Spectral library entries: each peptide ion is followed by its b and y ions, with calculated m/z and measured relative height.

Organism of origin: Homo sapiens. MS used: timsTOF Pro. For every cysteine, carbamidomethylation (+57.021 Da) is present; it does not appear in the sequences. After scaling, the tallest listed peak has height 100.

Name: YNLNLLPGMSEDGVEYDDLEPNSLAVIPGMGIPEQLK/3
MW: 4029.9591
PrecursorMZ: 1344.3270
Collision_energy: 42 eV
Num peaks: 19
505.241 42 b(4)
591.831 71 y(11)++
614.351 100 y(5)
618.325 25 b(5)
727.435 21 y(6)
731.409 86 b(6)
733.426 38 y(14)++
784.456 58 y(7)
882.490 67 y(17)++
915.497 35 y(8)
972.518 39 y(9)
1016.523 22 b(9)
1069.571 36 y(10)
1103.555 39 b(10)
1118.580 50 y(21)++
1182.655 53 y(11)
1281.724 28 y(12)
1347.625 16 b(12)
1508.229 55 y(28)++

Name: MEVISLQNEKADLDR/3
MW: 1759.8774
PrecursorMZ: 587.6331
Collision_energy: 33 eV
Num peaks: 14
261.090 43 b(2)
359.198 23 y(6)++
518.257 72 y(4)
544.770 92 y(9)++
589.294 72 y(5)
601.312 95 y(10)++
644.828 98 y(11)++
701.370 100 y(12)++
717.389 67 y(6)
750.904 82 y(13)++
815.426 57 y(14)++
846.432 48 y(7)
960.474 64 y(8)
1088.533 49 y(9)

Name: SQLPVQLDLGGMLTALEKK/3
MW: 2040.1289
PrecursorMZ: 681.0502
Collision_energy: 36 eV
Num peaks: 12
216.098 74 b(2)
329.182 33 b(3)
517.334 84 y(4)
524.297 59 y(10)++
689.419 56 y(6)
758.924 64 y(14)++
802.503 100 y(7)
856.984 85 y(16)++
913.526 33 y(17)++
933.544 17 y(8)
1047.587 33 y(10)
1275.698 35 y(12)

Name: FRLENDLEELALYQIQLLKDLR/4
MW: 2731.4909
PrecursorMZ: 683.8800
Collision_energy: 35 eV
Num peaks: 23
288.203 17 y(2)
304.177 61 b(2)
388.190 55 b(6)++
443.279 58 y(7)++
499.821 56 y(8)++
531.325 27 y(4)
546.303 89 b(4)
563.851 50 y(9)++
644.409 40 y(5)
645.382 100 y(10)++
660.346 32 b(5)
701.924 37 y(11)++
737.443 75 y(12)++
757.493 46 y(6)
775.373 93 b(6)
793.985 53 y(13)++
885.552 52 y(7)
888.457 73 b(7)
998.636 20 y(8)
1017.500 13 b(8)
1126.694 47 y(9)
1146.543 34 b(9)
1259.627 14 b(10)

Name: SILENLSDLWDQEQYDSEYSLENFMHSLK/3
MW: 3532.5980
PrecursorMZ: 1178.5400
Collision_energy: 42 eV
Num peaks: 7
557.293 90 b(5)
670.377 50 b(6)
872.436 70 b(8)
995.946 100 y(16)++
1171.599 90 b(10)
1182.010 93 y(19)++
1275.050 89 y(20)++

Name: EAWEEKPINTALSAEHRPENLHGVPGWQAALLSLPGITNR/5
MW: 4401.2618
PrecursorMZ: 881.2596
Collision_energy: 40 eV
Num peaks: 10
329.188 56 y(6)++
503.294 46 y(4)
560.315 49 y(5)
645.251 36 b(5)
657.368 100 y(6)
770.436 40 y(14)++
770.452 35 y(7)
857.484 5 y(8)
970.568 42 y(9)
1083.652 11 y(10)